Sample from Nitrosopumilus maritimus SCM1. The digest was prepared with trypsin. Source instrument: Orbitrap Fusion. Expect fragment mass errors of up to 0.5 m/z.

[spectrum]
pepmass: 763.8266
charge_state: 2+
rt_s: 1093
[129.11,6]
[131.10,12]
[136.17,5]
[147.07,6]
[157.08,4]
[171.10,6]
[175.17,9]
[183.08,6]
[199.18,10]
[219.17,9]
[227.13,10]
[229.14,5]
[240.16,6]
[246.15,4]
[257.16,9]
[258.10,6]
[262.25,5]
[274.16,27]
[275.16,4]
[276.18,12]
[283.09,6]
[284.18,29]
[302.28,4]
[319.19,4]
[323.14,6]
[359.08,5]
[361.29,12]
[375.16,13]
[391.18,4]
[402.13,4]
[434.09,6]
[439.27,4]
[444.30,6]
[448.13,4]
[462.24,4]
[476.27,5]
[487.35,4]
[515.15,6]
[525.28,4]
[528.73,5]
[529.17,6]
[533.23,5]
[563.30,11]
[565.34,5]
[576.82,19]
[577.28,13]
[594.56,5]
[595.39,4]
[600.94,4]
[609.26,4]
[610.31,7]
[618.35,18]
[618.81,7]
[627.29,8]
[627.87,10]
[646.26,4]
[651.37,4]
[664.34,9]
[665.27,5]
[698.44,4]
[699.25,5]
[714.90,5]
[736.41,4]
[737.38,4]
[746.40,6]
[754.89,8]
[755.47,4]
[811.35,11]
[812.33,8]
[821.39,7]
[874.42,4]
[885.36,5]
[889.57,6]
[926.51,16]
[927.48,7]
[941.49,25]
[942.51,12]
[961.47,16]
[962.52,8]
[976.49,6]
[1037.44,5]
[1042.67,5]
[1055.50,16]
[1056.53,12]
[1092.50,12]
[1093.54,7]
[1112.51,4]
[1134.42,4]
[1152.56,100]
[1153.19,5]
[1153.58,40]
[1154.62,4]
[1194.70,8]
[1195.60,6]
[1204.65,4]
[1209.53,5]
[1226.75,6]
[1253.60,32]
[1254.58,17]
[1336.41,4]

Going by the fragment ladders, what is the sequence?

The precursor sits at m/z 763.8266 with charge 2+, so the neutral mass is 1525.639 Da.

Here is the y series, read from the C-terminus and starting from water plus a proton (19.018):
y1 175.17: +156.15 = R
y(n) 361.29: +186.12 = a gap that fits W, or A + D, or E + G, or S + V (order open)
y(n) 476.27: +114.98 = D
y(n) 563.30: +87.03 = S
y(n) 664.34: +101.04 = T
y(n) 811.35: +147.01 = F
y(n) 926.51: +115.16 = D
y(n) 1055.50: +128.99 = E
y(n) 1152.56: +97.06 = P
y(n) 1253.60: +101.04 = T
MH+ exceeds the last y ion by 273.05, corresponding to a gap that fits C(+57.02) + L/I, or S + W (order open)

b ions read from the N-terminal end; the starting point is a proton (1.007):
b2 274.16: +273.15 = a gap that fits C(+57.02) + L/I, or S + W (order open)
b3 375.16: +101.00 = T

Partial sequence: [273.15]TPEDFTSD[186.12]R.

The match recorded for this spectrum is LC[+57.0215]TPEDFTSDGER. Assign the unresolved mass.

- LC[+57.0215]: calculated 273.115, observed 273.15
- GE: calculated 186.064, observed 186.12
The whole peptide comes to 1525.635 Da, against 1525.639 measured.

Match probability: 0.99
What each peak is: 175.17 is y1, 246.15 is a2, 257.16 is b2-NH3, 274.16 is b2, 361.29 is y3, 375.16 is b3, 444.30 is a4, 476.27 is y4, 563.30 is y5, 576.82 is y10²⁺, 618.35 is y11-H2O²⁺, 627.29 is y11²⁺, 646.26 is y6-H2O, 664.34 is y6, 665.27 is y6+i, 754.89 is p-H2O²⁺, 811.35 is y7, 926.51 is y8, 927.48 is y8+i, 1037.44 is y9-H2O, 1055.50 is y9, 1056.53 is y9+i, 1152.56 is y10, 1253.60 is y11, 1254.58 is y11+i